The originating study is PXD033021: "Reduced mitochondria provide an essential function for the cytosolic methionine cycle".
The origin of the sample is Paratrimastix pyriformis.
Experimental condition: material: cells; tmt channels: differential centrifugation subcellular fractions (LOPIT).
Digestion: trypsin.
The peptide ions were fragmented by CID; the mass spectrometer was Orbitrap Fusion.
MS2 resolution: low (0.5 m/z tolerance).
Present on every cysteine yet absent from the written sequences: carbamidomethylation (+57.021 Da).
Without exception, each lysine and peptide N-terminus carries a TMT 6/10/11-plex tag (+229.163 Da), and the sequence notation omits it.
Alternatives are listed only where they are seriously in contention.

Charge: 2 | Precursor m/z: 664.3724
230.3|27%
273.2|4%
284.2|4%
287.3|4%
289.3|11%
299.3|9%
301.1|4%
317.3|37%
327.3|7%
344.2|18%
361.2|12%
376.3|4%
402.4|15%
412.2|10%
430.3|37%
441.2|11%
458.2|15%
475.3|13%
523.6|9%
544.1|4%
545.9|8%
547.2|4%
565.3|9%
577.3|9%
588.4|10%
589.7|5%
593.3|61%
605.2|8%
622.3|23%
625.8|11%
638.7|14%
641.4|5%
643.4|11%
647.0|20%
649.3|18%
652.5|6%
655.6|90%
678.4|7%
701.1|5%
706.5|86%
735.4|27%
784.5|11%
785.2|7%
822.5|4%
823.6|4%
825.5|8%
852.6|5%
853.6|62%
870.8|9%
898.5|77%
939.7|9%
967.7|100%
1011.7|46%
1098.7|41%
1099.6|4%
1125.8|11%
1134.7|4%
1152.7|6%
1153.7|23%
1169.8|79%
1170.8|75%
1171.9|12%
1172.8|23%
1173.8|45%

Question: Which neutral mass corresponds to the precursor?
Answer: A neutral mass of 1326.730 Da follows from (m/z − 1.00728) × 2.

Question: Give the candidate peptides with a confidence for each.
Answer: SIYLFNWR
Estimated confidence: very strong

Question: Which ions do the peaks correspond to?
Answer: 289.3 [a1]; 317.3 [b1]; 344.2 [y2-NH3]; 361.2 [y2]; 402.4 [a2]; 430.3 [b2]; 458.2 [y3-NH3]; 475.3 [y3]; 565.3 [a3]; 593.3 [b3]; 622.3 [y4]; 655.6 [prec-H2O^2]; 706.5 [b4]; 735.4 [y5]; 825.5 [a5]; 853.6 [b5]; 898.5 [y6]; 967.7 [b6]; 1011.7 [y7]; 1153.7 [b7]

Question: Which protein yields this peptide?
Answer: CPBP family intramembrane metalloprotease (PAPYR_777, A0ABQ8UWB1), residues 95 to 102.

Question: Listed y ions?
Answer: y2, y3, y4, y5, y6 and y7.

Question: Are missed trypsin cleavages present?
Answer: Count: 0.

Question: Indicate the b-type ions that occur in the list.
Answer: b1, b2, b3, b4, b5, b6 and b7.